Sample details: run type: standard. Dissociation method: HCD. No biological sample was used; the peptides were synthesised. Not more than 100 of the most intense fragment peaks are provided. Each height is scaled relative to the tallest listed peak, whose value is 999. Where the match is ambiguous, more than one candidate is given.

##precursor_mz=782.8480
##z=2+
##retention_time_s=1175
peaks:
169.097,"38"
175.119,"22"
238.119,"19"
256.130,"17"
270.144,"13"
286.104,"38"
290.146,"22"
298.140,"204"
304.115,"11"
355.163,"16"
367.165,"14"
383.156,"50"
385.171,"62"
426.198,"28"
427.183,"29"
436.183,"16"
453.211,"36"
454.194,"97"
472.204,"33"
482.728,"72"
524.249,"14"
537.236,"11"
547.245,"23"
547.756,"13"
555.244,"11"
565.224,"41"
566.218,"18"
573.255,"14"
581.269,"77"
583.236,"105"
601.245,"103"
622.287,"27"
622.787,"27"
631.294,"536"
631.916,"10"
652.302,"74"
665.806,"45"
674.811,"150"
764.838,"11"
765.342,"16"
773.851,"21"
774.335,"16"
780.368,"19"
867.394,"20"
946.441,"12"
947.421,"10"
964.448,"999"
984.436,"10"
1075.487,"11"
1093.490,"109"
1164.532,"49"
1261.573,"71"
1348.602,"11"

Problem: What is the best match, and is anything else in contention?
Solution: {"ESSPAEPSQAGAYDR": "99%"}

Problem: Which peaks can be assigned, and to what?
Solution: 169.097 (int PA); 175.119 (y1); 238.119 (int SPA-H2O); 256.130 (int SPA); 286.104 (b3-H2O); 290.146 (y2); 298.140 (int PAE); 304.115 (b3); 383.156 (b4-H2O); 385.171 (int SPAE); 436.183 (y3-NH3); 453.211 (y3); 454.194 (b5-H2O); 472.204 (b5); 482.728 (y9 2+); 524.249 (y4); 547.245 (y10 2+); 573.255 (a6); 581.269 (y5); 583.236 (b6-H2O); 601.245 (b6); 622.287 (y12-H2O 2+); 622.787 (y12-NH3 2+); 631.294 (y12 2+); 652.302 (y6); 665.806 (y13-H2O 2+); 674.811 (y13 2+); 773.851 (precursor-H2O 2+); 774.335 (precursor-NH3 2+); 780.368 (y7); 867.394 (y8); 946.441 (y9-H2O); 947.421 (y9-NH3); 964.448 (y9); 984.436 (b10); 1075.487 (y10-H2O); 1093.490 (y10); 1164.532 (y11); 1261.573 (y12); 1348.602 (y13)

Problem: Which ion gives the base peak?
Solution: The peak at m/z 964.448 is assigned to y9, which represents the last 9 residues (PSQAGAYDR), charge 1+.